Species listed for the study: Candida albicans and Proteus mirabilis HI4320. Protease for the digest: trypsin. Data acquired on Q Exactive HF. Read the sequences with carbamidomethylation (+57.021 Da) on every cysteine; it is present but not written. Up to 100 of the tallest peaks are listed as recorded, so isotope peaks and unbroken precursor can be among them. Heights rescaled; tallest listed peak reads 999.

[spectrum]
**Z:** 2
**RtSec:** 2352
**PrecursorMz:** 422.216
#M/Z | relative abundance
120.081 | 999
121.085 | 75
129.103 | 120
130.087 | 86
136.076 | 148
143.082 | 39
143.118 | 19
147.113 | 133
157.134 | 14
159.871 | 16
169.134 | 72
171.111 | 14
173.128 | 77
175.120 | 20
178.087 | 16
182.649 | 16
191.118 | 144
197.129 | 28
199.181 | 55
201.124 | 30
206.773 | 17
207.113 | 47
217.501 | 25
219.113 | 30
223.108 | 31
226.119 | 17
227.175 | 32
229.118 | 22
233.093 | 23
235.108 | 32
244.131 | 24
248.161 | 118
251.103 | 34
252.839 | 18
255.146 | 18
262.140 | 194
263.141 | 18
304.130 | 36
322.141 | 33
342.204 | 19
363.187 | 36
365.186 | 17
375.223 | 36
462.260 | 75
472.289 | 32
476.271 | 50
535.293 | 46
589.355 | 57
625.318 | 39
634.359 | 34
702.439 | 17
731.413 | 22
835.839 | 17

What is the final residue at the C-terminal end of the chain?
Lysine (K)

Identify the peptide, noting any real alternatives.
- FAYSIDK: 0.98

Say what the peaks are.
120.081 -> Imm-F; 121.085 -> Imm-F isotope; 129.103 -> y1-H2O; 130.087 -> y1-NH3; 136.076 -> Imm-Y; 147.113 -> y1; 173.128 -> int. SI-CO; 191.118 -> a2; 201.124 -> int. SI; 207.113 -> int. AY-CO; 219.113 -> b2; 223.108 -> int. YS-CO; 229.118 -> int. ID; 233.093 -> int. YS-H2O; 235.108 -> int. AY; 244.131 -> y2-H2O; 251.103 -> int. YS; 262.140 -> y2; 263.141 -> y2 isotope; 304.130 -> int. AYS-H2O; 322.141 -> int. AYS; 375.223 -> y3; 462.260 -> y4; 625.318 -> y5
Another precursor seems to contribute: AAILLDTK/2 at m/z 422.76, with 143.082 -> b2; 248.161 -> y2; 363.187 -> y3; 476.271 -> y4; 589.355 -> y5; 702.439 -> y6